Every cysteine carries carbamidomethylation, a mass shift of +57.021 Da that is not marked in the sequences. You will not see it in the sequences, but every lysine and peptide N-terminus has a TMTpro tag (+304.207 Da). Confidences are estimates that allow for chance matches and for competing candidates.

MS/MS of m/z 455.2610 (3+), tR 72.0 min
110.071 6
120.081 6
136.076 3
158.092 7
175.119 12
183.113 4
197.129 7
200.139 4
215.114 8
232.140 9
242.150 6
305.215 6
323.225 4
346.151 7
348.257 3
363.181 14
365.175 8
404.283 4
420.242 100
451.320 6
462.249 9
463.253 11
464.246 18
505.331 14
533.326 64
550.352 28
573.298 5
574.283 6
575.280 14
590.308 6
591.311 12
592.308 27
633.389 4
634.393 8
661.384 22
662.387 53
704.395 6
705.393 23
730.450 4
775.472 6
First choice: DIQIQVMGR (0.99)
Mods: only the fixed ones | Chemical formula: C52[13C]7H103N15[15N]2O17S | Mass error: -0.2 ppm | Bonds covered: 8 of 8 | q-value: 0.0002 | Source protein: Adenylyl cyclase-associated protein 2 (Cap2, P52481) | Location: 399-407 | Protein's organism: Rattus norvegicus
Fragment matches:
110.071 6 none
120.081 6 none
136.076 3 none
158.092 7 y1-NH3
175.119 12 y1
183.113 4 none
197.129 7 none
200.139 4 none
215.114 8 y2-NH3
232.140 9 y2
242.150 6 int. IQ
305.215 6 cleaved tag
323.225 4 none
346.151 7 y3-NH3
348.257 3 none
363.181 14 y3
365.175 8 none
404.283 4 none
420.242 100 b1
451.320 6 none
462.249 9 y4
463.253 11 none
464.246 18 none
505.331 14 a2
533.326 64 b2
550.352 28 none
573.298 5 none
574.283 6 none
575.280 14 none
590.308 6 y5
591.311 12 none
592.308 27 none
633.389 4 a3
634.393 8 none
661.384 22 b3
662.387 53 none
704.395 6 none
705.393 23 none
730.450 4 none
775.472 6 none

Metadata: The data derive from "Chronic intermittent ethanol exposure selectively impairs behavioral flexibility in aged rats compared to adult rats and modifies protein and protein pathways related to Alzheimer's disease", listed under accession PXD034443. The biological material was derived from Rattus norvegicus. The sample: material: hippocampus; time: young adult (8 weeks old at start); tmt mix: ethanol gavage and water gavage rats; fraction: 3. The proteins had been digested by trypsin. Instrument of acquisition: Q Exactive HF.